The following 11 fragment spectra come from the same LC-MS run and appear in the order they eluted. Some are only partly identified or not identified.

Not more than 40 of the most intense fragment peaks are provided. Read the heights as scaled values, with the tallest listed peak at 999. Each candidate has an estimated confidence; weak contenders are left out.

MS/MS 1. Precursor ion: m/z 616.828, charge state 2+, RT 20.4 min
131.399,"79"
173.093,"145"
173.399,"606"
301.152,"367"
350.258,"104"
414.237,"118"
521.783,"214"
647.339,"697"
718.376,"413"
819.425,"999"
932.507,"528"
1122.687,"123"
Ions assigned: 647.34 (y5); 718.38 (y6)
Matches:
#1 DTKLGAEEITR - uncertain

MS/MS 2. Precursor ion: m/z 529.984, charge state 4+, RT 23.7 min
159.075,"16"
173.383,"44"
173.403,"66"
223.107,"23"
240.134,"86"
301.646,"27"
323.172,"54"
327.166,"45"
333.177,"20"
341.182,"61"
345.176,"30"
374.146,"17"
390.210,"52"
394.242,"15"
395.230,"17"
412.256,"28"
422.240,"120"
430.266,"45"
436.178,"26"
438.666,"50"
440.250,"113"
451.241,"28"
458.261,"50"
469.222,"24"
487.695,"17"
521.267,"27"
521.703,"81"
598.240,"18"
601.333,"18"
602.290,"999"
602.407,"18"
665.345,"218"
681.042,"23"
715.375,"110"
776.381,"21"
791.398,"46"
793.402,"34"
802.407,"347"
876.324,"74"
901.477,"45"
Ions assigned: 469.22 (y3); 665.35 (y5); 333.18 (y5^2+); 793.40 (y6); 374.15 (b7^2+); 876.32 (b8); 438.67 (b8^2+); 776.38 (y6-NH3); 521.70 (b10-H2O^2+)
Matches:
#1 HGHNEGDEPSYTQPVMYR - probable

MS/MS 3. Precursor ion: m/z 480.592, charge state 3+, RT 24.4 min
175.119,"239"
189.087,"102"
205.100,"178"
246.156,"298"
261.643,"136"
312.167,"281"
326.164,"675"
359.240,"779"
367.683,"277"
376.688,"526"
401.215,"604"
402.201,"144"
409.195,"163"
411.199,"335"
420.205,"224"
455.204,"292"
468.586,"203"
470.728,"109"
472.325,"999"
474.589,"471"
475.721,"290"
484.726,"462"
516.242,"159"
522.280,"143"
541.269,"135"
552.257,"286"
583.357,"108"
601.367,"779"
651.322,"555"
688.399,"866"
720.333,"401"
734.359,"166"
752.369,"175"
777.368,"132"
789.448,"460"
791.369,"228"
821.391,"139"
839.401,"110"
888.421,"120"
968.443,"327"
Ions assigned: 175.12 (y1); 246.16 (y2); 359.24 (y3); 472.33 (y4); 601.37 (y5); 688.40 (y6); 789.45 (y7); 409.20 (b3); 205.10 (b3^2+); 522.28 (b4); 261.64 (b4^2+); 651.32 (b5); 326.16 (b5^2+); 752.37 (b6); 376.69 (b6^2+); 839.40 (b7); 420.21 (b7^2+); 968.44 (b8); 484.73 (b8^2+); 541.27 (b9^2+); 583.36 (y5-H2O); 734.36 (b6-H2O); 367.68 (b6-H2O^2+); 821.39 (b7-H2O); 411.20 (b7-H2O^2+); 475.72 (b8-H2O^2+); 474.59 (prec-H2O^3+); 189.09 (int(TS))
Matches:
#1 HRDLETSELLAR - secure
Probable co-eluting peptide: GHYPPPAGFDPER (3+), giving 401.22 (y3); 455.20 (b4); 516.24 (y4); 552.26 (b5); 720.33 (y6); 777.37 (b8); 791.37 (y7); 888.42 (y8)

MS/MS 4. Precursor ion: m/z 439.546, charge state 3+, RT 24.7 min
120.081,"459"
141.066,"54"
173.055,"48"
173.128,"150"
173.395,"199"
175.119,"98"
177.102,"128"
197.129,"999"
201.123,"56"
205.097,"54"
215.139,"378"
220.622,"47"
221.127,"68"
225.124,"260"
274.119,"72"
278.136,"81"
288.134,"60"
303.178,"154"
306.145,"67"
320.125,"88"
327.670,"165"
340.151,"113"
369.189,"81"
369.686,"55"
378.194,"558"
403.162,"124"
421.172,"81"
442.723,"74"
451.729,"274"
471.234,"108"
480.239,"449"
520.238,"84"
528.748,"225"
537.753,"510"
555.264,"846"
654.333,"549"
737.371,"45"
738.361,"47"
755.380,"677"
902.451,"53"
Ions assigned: 175.12 (y1); 303.18 (y2); 220.62 (y3^2+); 555.26 (y4); 278.14 (y4^2+); 654.33 (y5); 327.67 (y5^2+); 755.38 (y6); 378.19 (y6^2+); 902.45 (y7); 451.73 (y7^2+); 480.24 (y8^2+); 537.75 (y9^2+); 737.37 (y6-H2O); 738.36 (y6-NH3); 369.19 (y6-H2O^2+); 442.72 (y7-H2O^2+); 471.23 (y8-H2O^2+); 528.75 (y9-H2O^2+); 225.12 (b2-H2O); 340.15 (b3-H2O); 215.14 (a2); 173.06 (int(DG)); 173.13 (int(TV-CO)); 177.10 (int(GF-CO)); 201.12 (int(TV)); 205.10 (int(GF)); 288.13 (int(GFT-H2O)); 306.15 (int(GFT)); 320.13 (int(DGF)); 421.17 (int(DGFT)); 120.08 (imm. F)
Matches:
#1 ELDGFTVDHQR - secure

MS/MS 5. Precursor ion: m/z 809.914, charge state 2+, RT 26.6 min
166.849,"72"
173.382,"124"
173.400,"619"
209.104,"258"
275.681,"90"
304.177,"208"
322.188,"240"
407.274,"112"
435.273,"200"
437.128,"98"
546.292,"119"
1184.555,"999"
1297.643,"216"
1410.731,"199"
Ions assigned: 1184.56 (y11); 1297.64 (y12); 1410.73 (y13); 209.10 (b2); 322.19 (b3); 435.27 (b4); 304.18 (b3-H2O)
Matches:
#1 HAIIPSDDELAANPR - uncertain

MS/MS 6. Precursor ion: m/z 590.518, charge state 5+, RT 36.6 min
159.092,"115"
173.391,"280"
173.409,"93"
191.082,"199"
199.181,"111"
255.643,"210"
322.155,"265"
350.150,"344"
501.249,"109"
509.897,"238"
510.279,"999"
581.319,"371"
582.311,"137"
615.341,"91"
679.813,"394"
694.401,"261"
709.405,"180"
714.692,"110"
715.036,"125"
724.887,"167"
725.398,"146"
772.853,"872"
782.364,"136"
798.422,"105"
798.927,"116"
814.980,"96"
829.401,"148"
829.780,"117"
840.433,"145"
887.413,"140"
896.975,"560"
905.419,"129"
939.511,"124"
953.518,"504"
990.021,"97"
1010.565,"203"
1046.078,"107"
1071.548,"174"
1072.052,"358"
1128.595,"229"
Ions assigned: 510.28 (y4); 255.64 (y4^2+); 581.32 (y5); 694.40 (y6); 709.41 (y12^2+); 350.15 (b2); 990.02 (b16^2+); 1071.55 (b17^2+); 714.69 (b17^3+); 953.52 (y8-NH3); 322.16 (a2); 501.25 (int(TVHY)); 159.09 (imm. W); 1072.05 (b17^2+ M+1)
Matches:
#1 YWLTTVHYQEPIPRPPYILAPTHR - probable

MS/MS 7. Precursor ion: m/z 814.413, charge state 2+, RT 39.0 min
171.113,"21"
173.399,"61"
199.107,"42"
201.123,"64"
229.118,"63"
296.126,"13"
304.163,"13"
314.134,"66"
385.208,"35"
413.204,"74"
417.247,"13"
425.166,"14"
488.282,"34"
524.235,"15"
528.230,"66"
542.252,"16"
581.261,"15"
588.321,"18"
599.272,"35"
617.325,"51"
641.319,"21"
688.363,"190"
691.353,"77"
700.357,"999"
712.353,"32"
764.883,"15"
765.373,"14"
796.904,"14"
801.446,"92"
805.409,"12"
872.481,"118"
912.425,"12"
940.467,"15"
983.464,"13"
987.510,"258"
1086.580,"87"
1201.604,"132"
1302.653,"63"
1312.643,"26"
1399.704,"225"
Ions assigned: 304.16 (y2); 417.25 (y3); 488.28 (y4); 617.33 (y5); 688.36 (y6); 801.45 (y7); 872.48 (y8); 987.51 (y9); 1086.58 (y10); 1201.60 (y11); 1302.65 (y12); 1399.70 (y13); 700.36 (y13^2+); 764.88 (y14^2+); 229.12 (b2); 542.25 (b5); 641.32 (b6); 940.47 (b9); 691.35 (y13-H2O^2+); 524.24 (b5-H2O); 201.12 (a2); 805.41 (prec-H2O^2+); 171.11 (int(PT-CO)); 199.11 (int(PT)); 296.13 (int(PTD-H2O)); 314.13 (int(PTD)); 385.21 (int(AIAE)); 413.20 (int(PTDV)); 528.23 (int(PTDVD))
Matches:
#1 VEPTDVDAIAEAIER - secure

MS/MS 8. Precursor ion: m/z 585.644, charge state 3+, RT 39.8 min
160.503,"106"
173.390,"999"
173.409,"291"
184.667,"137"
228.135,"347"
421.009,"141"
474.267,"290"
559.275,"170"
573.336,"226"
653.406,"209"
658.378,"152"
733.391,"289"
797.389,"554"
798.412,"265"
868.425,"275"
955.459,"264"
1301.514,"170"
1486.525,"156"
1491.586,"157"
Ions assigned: 797.39 (y7); 868.43 (y8); 955.46 (y9); 228.14 (b2); 653.41 (b7); 733.39 (y7-CH4SO)
Matches:
#1 VQVVLGGFSAGM(+15.99)FDAIK - probable

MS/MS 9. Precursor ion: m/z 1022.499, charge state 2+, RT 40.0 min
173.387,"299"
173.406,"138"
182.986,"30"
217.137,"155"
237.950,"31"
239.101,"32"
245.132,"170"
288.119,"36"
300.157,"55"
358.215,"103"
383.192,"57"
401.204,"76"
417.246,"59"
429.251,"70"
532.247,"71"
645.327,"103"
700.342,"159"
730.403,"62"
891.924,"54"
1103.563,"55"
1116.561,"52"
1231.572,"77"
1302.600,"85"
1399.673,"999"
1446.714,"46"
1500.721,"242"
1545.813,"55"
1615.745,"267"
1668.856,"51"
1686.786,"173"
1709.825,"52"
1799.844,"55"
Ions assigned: 417.25 (y3); 730.40 (y6); 1116.56 (y9); 1231.57 (y10); 1302.60 (y11); 1399.67 (y12); 700.34 (y12^2+); 1500.72 (y13); 1615.75 (y14); 1686.79 (y15); 1799.84 (y16); 245.13 (b2); 358.22 (b3); 429.25 (b4); 645.33 (b6); 891.92 (y16-NH3^2+); 217.14 (a2); 288.12 (int(ADT)); 300.16 (int(LAD)); 401.20 (int(LADT))
Matches:
#1 MILADTPADEEQALEELR - secure

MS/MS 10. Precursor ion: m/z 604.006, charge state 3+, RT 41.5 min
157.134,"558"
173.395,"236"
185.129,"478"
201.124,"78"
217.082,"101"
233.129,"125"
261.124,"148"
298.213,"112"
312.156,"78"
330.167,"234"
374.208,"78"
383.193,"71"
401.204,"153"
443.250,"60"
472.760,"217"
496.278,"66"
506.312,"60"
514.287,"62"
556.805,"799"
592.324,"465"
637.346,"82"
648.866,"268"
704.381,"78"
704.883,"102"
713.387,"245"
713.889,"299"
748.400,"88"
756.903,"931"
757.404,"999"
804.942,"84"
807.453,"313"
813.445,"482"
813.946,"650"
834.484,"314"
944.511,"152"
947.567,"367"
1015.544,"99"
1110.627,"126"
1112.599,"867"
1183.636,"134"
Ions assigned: 637.35 (y4); 807.45 (y6); 944.51 (y7); 472.76 (y7^2+); 1015.54 (y8); 1112.60 (y9); 556.81 (y9^2+); 1183.64 (y10); 592.32 (y10^2+); 648.87 (y11^2+); 713.39 (y12^2+); 756.90 (y13^2+); 813.45 (y14^2+); 185.13 (b2); 298.21 (b3); 514.29 (b5); 704.38 (y12-H2O^2+); 496.28 (b5-H2O); 157.13 (a2); 201.12 (int(LS)); 217.08 (int(SE)); 312.16 (int(LSE-H2O)); 330.17 (int(LSE)); 401.20 (int(SELA)); 443.25 (int(LLSE)); 704.88 (y12-H2O^2+ M+1); 713.89 (y12^2+ M+1); 757.40 (y13^2+ M+1); 813.95 (y14^2+ M+1)
Matches:
#1 ALLSELAPAHGLYLWR - secure

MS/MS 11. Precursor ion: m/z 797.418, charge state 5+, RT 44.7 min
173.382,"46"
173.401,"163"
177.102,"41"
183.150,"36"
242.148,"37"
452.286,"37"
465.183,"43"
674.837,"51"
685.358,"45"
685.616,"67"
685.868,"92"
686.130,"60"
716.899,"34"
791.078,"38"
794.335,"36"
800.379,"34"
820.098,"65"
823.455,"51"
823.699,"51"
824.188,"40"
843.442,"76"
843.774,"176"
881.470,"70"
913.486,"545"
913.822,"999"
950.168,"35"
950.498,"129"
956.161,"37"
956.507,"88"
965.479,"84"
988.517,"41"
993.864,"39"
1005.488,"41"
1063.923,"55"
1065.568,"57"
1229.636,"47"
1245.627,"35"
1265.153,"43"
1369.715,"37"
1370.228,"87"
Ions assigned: 674.84 (y11^2+); 965.48 (y16^2+); 843.44 (y23^3+); 1369.72 (y25^2+); 913.49 (y25^3+); 956.16 (y26^3+); 993.86 (y27^3+); 1063.92 (y29^3+); 465.18 (b4); 794.34 (b7); 1245.63 (b11); 177.10 (a2); 242.15 (int(GAI)); 452.29 (int(PILQ)); 843.77 (y23^3+ M+1); 913.82 (y25^3+ M+1); 1370.23 (y25^2+ M+1)
Matches:
#1 GFMEVETPILQPIASGAIAKPFVTHHNALDTDFFLR - uncertain

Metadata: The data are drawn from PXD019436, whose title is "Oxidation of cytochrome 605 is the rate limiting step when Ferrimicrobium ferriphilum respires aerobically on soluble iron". Sample origin: Ferrimicrobium acidiphilum DSM 19497. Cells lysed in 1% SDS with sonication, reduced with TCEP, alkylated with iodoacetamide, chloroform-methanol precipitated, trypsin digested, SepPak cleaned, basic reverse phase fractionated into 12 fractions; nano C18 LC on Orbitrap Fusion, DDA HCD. Sample conditions: run type: fraction series; strain: DSM 19497; material: cells; fraction: basic reverse phase fraction 05. The digest was prepared with trypsin. Fragment spectra were generated by HCD and measured on Orbitrap Fusion.